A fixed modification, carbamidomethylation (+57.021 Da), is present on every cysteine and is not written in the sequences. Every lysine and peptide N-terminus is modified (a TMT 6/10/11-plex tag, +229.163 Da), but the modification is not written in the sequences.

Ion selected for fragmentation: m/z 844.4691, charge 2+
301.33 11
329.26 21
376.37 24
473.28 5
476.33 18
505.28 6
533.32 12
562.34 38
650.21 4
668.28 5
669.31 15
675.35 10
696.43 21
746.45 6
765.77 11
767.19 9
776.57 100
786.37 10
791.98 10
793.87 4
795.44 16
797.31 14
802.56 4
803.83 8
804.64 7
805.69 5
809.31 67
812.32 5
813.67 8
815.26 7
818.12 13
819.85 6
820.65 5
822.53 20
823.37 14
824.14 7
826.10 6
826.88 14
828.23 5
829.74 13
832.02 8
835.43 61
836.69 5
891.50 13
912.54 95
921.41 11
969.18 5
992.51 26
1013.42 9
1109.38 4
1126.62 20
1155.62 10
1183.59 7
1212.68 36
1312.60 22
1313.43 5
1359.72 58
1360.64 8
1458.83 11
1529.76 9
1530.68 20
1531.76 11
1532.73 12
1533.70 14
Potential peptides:
#1 VFGYTDTLGEK - very high
PTMs: only the fixed ones
Formula: C72[13C]8H124N14[15N]2O23
Calculated mass: 1686.9234 Da
Share of listed intensity explained: 59%
Cleavages seen: 10 of 10
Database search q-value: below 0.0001
Order not shown by the fragments: none
Ions assigned: y5+ at 776.57; b6+ at 912.54; p-H2O++ at 835.43; y10+ at 1359.72; y3+ at 562.34; y9+ at 1212.68; y7+ at 992.51; y1+ at 376.37; b10+ at 1312.60; b4+ at 696.43; b1+ at 329.26; b8+ at 1126.62; b2+ at 476.33; y6+ at 891.50; b3+ at 533.32; a1+ at 301.33; y8+ at 1155.62; y4+ at 675.35; b7+ at 1013.42; y10+ M+1 at 1360.64; b9+ at 1183.59; a4+ at 668.28; b10+ M+1 at 1313.43

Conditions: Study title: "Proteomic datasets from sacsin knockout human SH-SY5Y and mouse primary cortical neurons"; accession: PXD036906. Sample: Mus musculus. The sample was digested using trypsin. Fragmentation: CID. Fragments were measured at unit resolution, so match them within 0.5 m/z.